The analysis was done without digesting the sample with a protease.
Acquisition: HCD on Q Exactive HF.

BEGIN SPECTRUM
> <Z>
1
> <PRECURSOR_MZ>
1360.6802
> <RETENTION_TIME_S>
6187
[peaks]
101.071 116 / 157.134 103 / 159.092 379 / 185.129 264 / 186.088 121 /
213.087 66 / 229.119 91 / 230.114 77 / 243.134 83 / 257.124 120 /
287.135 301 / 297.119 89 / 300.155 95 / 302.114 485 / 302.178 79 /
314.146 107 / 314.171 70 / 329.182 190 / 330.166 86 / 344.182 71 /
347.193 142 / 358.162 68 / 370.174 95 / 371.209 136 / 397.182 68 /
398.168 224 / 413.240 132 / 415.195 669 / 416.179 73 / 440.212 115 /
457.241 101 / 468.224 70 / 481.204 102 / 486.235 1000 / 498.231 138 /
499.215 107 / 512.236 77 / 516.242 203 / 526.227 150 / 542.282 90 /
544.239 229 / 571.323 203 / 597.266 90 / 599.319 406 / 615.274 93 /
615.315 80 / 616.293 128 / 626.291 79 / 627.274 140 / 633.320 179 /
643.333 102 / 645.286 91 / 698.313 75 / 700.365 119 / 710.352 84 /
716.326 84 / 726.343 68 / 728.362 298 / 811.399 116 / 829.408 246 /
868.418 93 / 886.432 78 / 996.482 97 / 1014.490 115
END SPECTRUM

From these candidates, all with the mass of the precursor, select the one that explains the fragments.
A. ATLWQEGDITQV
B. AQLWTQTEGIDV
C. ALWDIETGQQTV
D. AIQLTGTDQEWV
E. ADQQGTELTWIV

C: ALWDIETGQQTV. Matched b and y fragment ions: 2 for A, 3 for B, 10 for C, 1 for D and 0 for E.

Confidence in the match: confident
What each peak is:
- y3 +QTV, 347.19
- y6 +TGQ, 633.32
- b2 +AL, 185.13
- b3 +W, 371.21
- b4 +D, 486.24
- b5 +I, 599.32
- b6 +E, 728.36
- b7 +T, 829.41
- b8 +G, 886.43
- b9 +Q, 1014.49
- y3-H2O, 329.18
- y4-H2O, 457.24
- y6-H2O, 615.32
- y6-NH3, 616.29
- b6-H2O, 710.35
- b7-H2O, 811.40
- b8-H2O, 868.42
- b9-H2O, 996.48
- a2, 157.13
- a5, 571.32
- a6, 700.37
- int(TGQ), 287.14
- int(GQQ), 314.15
- int(IET), 344.18
- int(DIE), 358.16
- int(LWD), 415.20
- int(ETGQ), 416.18
- int(WDIE), 544.24
- immonium Q, 101.07
- immonium W, 159.09